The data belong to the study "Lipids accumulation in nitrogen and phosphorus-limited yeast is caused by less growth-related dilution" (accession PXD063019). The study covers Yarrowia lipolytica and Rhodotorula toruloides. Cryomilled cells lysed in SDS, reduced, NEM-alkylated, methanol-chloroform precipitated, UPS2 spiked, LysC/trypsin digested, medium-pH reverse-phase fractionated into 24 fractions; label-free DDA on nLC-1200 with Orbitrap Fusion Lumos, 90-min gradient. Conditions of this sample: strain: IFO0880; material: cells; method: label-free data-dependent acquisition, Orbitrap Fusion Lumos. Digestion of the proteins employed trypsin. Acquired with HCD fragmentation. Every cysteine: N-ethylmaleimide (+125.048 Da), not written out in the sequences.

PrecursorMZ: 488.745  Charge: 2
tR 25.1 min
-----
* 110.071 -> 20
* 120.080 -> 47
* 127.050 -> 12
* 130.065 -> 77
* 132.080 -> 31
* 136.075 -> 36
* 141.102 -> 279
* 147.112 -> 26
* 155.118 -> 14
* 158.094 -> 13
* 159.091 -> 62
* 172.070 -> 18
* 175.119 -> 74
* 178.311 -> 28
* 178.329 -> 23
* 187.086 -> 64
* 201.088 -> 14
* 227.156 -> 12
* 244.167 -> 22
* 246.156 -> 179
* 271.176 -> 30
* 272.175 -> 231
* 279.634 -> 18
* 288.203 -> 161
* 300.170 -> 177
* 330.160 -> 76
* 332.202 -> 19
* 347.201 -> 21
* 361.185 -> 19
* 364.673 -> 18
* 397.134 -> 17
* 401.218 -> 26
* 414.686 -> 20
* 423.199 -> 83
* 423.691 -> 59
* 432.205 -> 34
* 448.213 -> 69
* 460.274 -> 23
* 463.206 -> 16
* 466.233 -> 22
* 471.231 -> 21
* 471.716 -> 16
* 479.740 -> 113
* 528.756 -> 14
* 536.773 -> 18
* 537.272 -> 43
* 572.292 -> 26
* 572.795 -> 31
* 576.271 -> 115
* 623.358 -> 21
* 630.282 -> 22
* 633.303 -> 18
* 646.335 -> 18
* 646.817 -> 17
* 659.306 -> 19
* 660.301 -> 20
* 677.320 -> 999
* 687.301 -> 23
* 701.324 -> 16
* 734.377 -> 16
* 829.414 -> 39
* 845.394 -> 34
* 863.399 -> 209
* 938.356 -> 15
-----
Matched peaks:
ion	m/z
y1 +R	175.12
y2 +A	246.16
y3 +D	361.19
y4 +S	448.21
y5 +Q	576.27
y6 +T	677.32
y7 +W	863.40
y7^2	432.21
b2 +IW	300.17
b3 +T	401.22
y1-17	158.09
y5-18^2	279.63
y6-18	659.31
y6-18^2	330.16
y7-18	845.39
y7-18^2	423.20
y7-17^2	423.69
a2	272.18
precursor-18^2	479.74
immonium W	159.09
Candidate: IWTQSDAR, probability 99%
Modifications: none
Theoretical neutral mass: 975.4774 Da
Bonds covered: 7 of 7
Precursor neutral mass: 975.475 Da
Order not shown by the fragments: none